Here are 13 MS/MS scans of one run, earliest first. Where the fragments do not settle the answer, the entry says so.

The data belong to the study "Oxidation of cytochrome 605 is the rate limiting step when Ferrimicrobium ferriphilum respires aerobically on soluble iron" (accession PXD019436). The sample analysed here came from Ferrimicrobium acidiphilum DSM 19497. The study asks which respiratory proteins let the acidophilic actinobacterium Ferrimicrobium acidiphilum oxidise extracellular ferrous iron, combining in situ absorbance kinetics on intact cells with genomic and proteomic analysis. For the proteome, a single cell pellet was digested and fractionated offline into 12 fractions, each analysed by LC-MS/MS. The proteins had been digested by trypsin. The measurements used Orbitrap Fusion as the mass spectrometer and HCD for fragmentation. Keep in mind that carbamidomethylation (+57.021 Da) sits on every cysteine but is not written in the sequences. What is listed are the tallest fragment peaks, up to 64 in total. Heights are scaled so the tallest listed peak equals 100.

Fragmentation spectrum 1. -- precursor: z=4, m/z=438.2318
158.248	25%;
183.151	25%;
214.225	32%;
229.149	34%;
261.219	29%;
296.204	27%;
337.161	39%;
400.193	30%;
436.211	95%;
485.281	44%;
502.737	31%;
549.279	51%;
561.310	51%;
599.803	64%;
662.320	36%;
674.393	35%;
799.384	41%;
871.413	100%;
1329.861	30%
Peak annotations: 337.161 [y5++]; 436.211 [y7++]; 485.281 [b4]; 871.413 [y7]
Likeliest peptide: TNRIPSPLPTHMTER (about even, 60%)

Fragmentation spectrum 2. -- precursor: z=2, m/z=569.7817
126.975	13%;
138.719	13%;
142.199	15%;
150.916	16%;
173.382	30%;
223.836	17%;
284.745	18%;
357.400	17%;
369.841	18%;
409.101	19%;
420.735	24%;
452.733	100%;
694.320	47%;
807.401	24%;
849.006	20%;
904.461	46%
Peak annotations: 420.735 [y8-CH4SO++]; 452.733 [y8++]; 694.320 [y6]; 807.401 [y7]; 904.461 [y8]
Likeliest peptide: FSPIM[+15.9949]DAVSR (highly likely, 90%)
Modified residues: oxidation on M5

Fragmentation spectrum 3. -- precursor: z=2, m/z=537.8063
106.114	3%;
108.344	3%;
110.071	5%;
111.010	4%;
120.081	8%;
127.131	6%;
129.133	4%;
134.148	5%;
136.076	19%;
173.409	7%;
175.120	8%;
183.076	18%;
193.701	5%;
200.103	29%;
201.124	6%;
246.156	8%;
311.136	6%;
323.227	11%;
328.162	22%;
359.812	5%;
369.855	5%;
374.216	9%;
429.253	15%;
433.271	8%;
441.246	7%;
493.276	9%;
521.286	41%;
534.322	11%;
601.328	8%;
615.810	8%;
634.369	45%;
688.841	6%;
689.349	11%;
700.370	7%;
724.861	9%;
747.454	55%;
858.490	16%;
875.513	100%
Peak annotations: 120.081 [imm. F]; 175.120 [y1]; 183.076 [b2-NH3]; 200.103 [b2]; 246.156 [y2]; 311.136 [b3-NH3]; 328.162 [b3]; 374.216 [y3]; 441.246 [b4]; 521.286 [y4]; 634.369 [y5]; 747.454 [y6]; 858.490 [y7-NH3]; 875.513 [y7]
Likeliest peptide: AQQLLFQAR (almost certain, 99%)
Modified residues: none

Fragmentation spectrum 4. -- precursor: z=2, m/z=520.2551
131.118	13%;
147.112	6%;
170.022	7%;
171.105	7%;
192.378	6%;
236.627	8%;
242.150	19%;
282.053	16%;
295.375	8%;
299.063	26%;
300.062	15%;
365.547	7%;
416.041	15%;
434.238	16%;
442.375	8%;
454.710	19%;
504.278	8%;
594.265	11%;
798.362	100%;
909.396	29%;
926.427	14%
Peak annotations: 147.112 [y1]; 242.150 [b2]; 434.238 [y3]; 454.710 [y7-H2O++]; 594.265 [y4]; 798.362 [y6]; 909.396 [y7-NH3]; 926.427 [y7]
Likeliest peptide: IQGFCWTK (almost certain, 99%)
Modified residues: only the fixed ones

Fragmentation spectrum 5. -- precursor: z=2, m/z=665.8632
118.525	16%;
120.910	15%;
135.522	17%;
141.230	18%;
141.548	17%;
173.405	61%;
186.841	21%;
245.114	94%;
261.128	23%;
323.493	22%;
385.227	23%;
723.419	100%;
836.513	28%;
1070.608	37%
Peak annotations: 261.128 [b2]; 723.419 [y6]; 836.513 [y7]; 1070.608 [y9]
Likeliest peptide: M[+15.9949]LSFLPEPKPR (highly likely, 90%)
Modified residues: oxidation on M1

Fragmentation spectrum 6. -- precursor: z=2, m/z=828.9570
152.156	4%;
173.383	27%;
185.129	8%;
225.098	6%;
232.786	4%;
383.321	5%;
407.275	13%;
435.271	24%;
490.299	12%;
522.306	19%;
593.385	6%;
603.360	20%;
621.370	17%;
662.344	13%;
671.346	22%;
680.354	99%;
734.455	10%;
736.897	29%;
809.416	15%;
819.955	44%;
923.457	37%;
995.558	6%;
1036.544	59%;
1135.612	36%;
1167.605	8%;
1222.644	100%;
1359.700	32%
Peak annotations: 185.129 [b2]; 225.098 [int. HS]; 407.275 [a4]; 435.271 [b4]; 490.299 [y4]; 522.306 [b5]; 603.360 [b6-H2O]; 621.370 [b6]; 662.344 [y6]; 671.346 [y12-H2O++]; 680.354 [y12++]; 734.455 [b7]; 736.897 [y13++]; 809.416 [y7]; 819.955 [prec-H2O++]; 923.457 [y8]; 995.558 [b9]; 1036.544 [y9]; 1135.612 [y10]; 1167.605 [b11]; 1222.644 [y11]; 1359.700 [y12]
Likeliest peptide: ALIHSVINFGDTITR (almost certain, 99%)
Modified residues: none

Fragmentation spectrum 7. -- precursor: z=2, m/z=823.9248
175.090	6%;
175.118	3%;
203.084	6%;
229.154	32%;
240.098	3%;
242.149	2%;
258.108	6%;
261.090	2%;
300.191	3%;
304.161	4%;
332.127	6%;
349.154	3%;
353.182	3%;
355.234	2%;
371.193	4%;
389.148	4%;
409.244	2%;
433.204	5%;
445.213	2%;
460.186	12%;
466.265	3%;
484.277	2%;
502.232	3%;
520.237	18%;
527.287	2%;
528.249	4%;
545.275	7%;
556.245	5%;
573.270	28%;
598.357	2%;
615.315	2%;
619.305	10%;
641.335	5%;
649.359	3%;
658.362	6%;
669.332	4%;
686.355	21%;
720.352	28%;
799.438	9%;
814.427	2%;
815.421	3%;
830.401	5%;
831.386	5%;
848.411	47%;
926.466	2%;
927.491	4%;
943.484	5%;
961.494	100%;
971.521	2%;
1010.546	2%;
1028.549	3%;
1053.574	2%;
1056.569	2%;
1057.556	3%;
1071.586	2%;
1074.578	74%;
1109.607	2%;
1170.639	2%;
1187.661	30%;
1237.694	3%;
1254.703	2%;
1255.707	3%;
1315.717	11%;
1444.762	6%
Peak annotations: 175.090 [a2]; 175.118 [y1]; 203.084 [b2]; 240.098 [int. EQ-H2O]; 242.149 [int. QL]; 258.108 [int. EQ]; 261.090 [int. ME]; 304.161 [y2]; 332.127 [b3]; 353.182 [int. EQL-H2O]; 355.234 [int. QLI]; 371.193 [int. EQL]; 389.148 [int. MEQ]; 433.204 [y3]; 460.186 [b4]; 484.277 [int. EQLI]; 502.232 [int. MEQL]; 520.237 [y4]; 545.275 [a5]; 556.245 [b5-NH3]; 573.270 [b5]; 619.305 [y5]; 649.359 [y11-H2O++]; 658.362 [y11++]; 669.332 [b6-NH3]; 686.355 [b6]; 720.352 [y6]; 799.438 [b7]; 830.401 [y7-H2O]; 831.386 [y7-NH3]; 848.411 [y7]; 927.491 [b8]; 943.484 [y8-H2O]; 961.494 [y8]; 1028.549 [b9]; 1056.569 [y9-H2O]; 1057.556 [y9-NH3]; 1074.578 [y9]; 1109.607 [b10-H2O]; 1170.639 [y10-NH3]; 1187.661 [y10]; 1315.717 [y11]; 1444.762 [y12]
Likeliest peptide: AMEQLILQTVSEER (almost certain, 99%)
Modified residues: none

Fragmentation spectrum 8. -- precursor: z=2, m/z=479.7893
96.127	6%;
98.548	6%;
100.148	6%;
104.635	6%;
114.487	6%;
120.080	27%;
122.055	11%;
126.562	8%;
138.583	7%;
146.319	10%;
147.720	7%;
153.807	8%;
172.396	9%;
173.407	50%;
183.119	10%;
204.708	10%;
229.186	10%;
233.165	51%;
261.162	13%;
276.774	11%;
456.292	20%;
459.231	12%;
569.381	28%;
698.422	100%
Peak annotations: 120.080 [imm. F]; 233.165 [a2]; 261.162 [b2]; 456.292 [y4]; 569.381 [y5]; 698.422 [y6]
Likeliest peptide: FLEIALPR (highly likely, 90%)
Modified residues: none

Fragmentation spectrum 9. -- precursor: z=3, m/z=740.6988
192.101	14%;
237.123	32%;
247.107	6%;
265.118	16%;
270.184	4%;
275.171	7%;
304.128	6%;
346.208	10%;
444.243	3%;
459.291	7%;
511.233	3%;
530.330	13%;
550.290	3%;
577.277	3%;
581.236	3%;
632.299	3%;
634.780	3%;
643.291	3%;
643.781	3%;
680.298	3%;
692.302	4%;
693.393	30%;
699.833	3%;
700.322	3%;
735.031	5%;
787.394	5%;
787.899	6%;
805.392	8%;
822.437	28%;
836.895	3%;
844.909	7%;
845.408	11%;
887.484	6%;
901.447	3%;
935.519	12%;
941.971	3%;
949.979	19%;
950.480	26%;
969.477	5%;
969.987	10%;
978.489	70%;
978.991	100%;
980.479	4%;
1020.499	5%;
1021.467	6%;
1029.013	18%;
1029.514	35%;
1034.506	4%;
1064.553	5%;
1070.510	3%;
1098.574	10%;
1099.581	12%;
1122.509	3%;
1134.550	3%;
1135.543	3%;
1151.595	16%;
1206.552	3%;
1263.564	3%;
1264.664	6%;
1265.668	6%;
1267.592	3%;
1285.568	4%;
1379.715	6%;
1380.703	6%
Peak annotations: 237.123 [a2]; 247.107 [b2-H2O]; 265.118 [b2]; 275.171 [y3]; 304.128 [b3-H2O]; 346.208 [y4]; 459.291 [y5]; 530.330 [y6]; 643.291 [b12++]; 693.393 [y7]; 699.833 [b13++]; 787.394 [y15++]; 787.899 [y15++ iso1]; 822.437 [y8]; 844.909 [y16++]; 845.408 [y16++ iso1]; 901.447 [y17++]; 935.519 [y9]; 949.979 [y18++]; 950.480 [y18++ iso1]; 969.477 [y19-H2O++]; 969.987 [y19-H2O++ iso1]; 978.489 [y19++]; 978.991 [y19++ iso1]; 1020.499 [y20-NH3++]; 1029.013 [y20++]; 1029.514 [y20++ iso1]; 1064.553 [y10]; 1151.595 [y11]; 1285.568 [b12]; 1379.715 [y13]
Likeliest peptide: YTGPIDGHDISELEYALAGAK (almost certain, 99%)
Modified residues: none

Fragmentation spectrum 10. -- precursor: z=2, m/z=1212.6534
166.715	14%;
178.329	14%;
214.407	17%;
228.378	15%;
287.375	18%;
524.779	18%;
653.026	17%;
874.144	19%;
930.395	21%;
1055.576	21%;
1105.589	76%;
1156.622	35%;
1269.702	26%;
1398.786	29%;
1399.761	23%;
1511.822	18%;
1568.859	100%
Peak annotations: 1055.576 [y10]; 1105.589 [y22++]; 1156.622 [y11]; 1269.702 [y12]; 1398.786 [y13]; 1511.822 [y14]; 1568.859 [y15]
Likeliest peptide: LTPGESATVGLEITNASPVIDAIR (highly likely, 90%)
Modified residues: none

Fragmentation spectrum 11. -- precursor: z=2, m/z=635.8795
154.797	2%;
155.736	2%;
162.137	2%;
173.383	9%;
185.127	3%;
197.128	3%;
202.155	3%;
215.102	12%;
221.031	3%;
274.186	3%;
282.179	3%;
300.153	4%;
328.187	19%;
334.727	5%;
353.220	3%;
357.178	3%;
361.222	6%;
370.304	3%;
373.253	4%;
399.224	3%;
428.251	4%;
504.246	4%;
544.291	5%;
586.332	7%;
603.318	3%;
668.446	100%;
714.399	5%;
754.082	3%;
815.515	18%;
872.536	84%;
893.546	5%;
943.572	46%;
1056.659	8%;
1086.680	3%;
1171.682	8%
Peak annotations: 185.127 [int. LA]; 197.128 [int. PV]; 215.102 [b2]; 274.186 [y2]; 328.187 [b3]; 334.727 [y6++]; 357.178 [int. DLAG]; 373.253 [y3]; 399.224 [b4]; 603.318 [b6]; 668.446 [y6]; 815.515 [y7]; 872.536 [y8]; 943.572 [y9]; 1056.659 [y10]; 1171.682 [y11]
Likeliest peptide: VDLAGFPVVVVR (almost certain, 99%)
Modified residues: none

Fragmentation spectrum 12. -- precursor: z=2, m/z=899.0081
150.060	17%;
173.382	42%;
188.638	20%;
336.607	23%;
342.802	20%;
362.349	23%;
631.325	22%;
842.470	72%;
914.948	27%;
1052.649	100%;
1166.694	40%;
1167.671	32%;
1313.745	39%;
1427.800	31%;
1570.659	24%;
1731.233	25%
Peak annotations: 631.325 [b5]; 842.470 [y14++]; 1052.649 [y9]; 1166.694 [y10]; 1313.745 [y11]
Likeliest peptide: IPCLFNPAELLLQLR (highly likely, 90%)
Modified residues: only the fixed ones

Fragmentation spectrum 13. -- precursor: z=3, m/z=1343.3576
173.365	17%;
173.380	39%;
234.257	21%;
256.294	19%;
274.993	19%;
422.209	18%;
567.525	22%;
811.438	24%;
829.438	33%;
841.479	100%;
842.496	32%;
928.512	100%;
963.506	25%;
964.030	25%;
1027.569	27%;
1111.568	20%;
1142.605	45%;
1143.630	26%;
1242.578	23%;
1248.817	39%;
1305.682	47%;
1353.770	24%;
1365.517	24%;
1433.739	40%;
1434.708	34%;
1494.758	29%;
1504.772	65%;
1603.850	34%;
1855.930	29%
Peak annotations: 811.438 [b8-H2O]; 829.438 [b8]; 841.479 [y7]; 928.512 [y8]; 1027.569 [y9]; 1111.568 [b11-H2O]; 1142.605 [y10]; 1305.682 [y11]; 1433.739 [y12]; 1504.772 [y13]; 1603.850 [y14]
Likeliest peptide: EGTDVTLIGWGPSMALILAAADELVAQYDVSPEVIDLR (about even, 60%)